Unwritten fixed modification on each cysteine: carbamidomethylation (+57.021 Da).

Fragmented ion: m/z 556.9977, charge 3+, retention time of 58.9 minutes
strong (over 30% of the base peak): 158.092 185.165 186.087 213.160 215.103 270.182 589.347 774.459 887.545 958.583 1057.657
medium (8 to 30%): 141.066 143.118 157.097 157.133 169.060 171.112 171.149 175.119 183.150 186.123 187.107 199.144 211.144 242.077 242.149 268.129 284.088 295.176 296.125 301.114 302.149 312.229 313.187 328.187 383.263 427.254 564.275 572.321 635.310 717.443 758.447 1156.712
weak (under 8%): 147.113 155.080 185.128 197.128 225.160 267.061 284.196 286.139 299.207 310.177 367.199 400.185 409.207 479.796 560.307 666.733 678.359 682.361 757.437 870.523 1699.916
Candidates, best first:
#1 NADVLVVAIGKPGFIR, probability 99%
Modified residues: none
Molecular formula: C77H129N21O20
Precursor mass error: -0.6 ppm
Explained intensity: 82%
Cleavages seen: 11 of 15
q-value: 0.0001
Protein match: C-1-tetrahydrofolate synthase, cytoplasmic (MMYC01_207538, A0A175VYW0)
Observed mass: 1667.971 Da
Marked peaks:
internal VA-CO	143.118
internal PG	155.080
internal AI-CO	157.133
a2	158.092
b2-NH3	169.060
internal VA	171.112
internal VV-CO	171.149
y1	175.119
internal AI	185.128
internal VL-CO	185.165
b2	186.087
internal GK	186.123
internal DV-CO	187.107
internal VV	199.144
internal VL	213.160
internal DV	215.103
internal AIG	242.149
internal VVA	270.182
b3-NH3	284.088
internal VAI	284.196
internal ADV	286.139
y5^2+	295.176
internal IGK	299.207
b3	301.114
internal PGF	302.149
internal VLV	312.229
internal DVL	328.187
internal LVVA	383.263
b4	400.185
internal DVLV	427.254
y9^2+	479.796
y5-NH3	572.321
y5	589.347
y6	717.443
y7-NH3	757.437
y7	774.459
y8-NH3	870.523
y8	887.545
y9	958.583
y10	1057.657
y11	1156.712

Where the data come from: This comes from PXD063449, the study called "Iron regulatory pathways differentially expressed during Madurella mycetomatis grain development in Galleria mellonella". The analysed material came from Madurella mycetomatis. Sample conditions: strain: MM55; material: mycelia; treatment: iron limitation; time: 7 days; medium: iron-deplete yeast nitrogen base with glucose and glutamine, pH 6.5; extract: SDS lysate, FASP tryptic digest. The proteins were cleaved with trypsin. Instrument: Q Exactive; fragmentation: HCD.